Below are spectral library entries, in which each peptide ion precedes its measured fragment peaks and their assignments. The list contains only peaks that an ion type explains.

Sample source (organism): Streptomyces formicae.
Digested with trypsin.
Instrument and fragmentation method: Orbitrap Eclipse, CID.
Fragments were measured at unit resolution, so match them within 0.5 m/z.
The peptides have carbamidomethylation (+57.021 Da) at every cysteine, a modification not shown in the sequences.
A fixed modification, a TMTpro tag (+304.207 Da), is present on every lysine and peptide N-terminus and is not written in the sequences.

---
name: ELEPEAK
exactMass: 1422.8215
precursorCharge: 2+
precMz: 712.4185
mz_array: [434.30,451.34,522.36,547.40,548.28,676.39,677.39,703.38,748.48,749.38,859.49,860.31,877.50,902.50,973.55,990.62]
intensity_array: [25,18,17,18,6,100,53,46,90,9,9,4,15,12,15,32]
ion: ["b1","y1","y2","b2","b2 M+1","b3","b3 M+1","p-H2O++","y4","y4 M+1","y5-H2O","y5-H2O M+1","y5","b5","b6","y6"]
Confidence in the match: high

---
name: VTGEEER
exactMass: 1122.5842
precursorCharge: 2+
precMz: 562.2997
mz_array: [175.09,286.10,287.11,304.17,376.27,404.33,416.16,433.22,505.29,544.32,553.37,602.19,619.25,691.45,720.34,792.48,820.47,821.39,949.51]
intensity_array: [9,3,4,67,5,17,2,20,7,36,35,3,4,31,17,4,100,5,36]
ion: ["y1","y2-H2O","y2-NH3","y2","a1","b1","y3-NH3","y3","b2","b3-H2O","p-H2O++","y5-NH3","y5","b4","y6","a5","b5","b5 M+1","b6"]
Confidence in the match: high

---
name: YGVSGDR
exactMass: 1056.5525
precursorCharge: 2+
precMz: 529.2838
mz_array: [175.10,330.10,417.14,468.24,507.26,520.30,590.21,624.39,711.40,768.37,883.50,884.41]
intensity_array: [26,4,7,10,8,100,8,25,17,5,88,6]
ion: ["y1","y3-NH3","y4-NH3","b1","b2-H2O","p-H2O++","y6","b3","b4","b5","b6","b6 M+1"]
Confidence in the match: fairly high

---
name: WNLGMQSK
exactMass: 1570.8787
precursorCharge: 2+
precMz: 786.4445
mz_array: [491.29,492.13,538.39,605.29,666.42,690.53,718.43,777.32,854.48,906.49,967.48,1034.49,1081.61,1121.55]
intensity_array: [62,13,54,42,41,14,68,55,99,37,43,55,100,38]
ion: ["b1","b1 M+1","y2","b2","y3","a3","b3","p-H2O++","y5","b5","y6","b6","y7","b7"]
Confidence in the match: high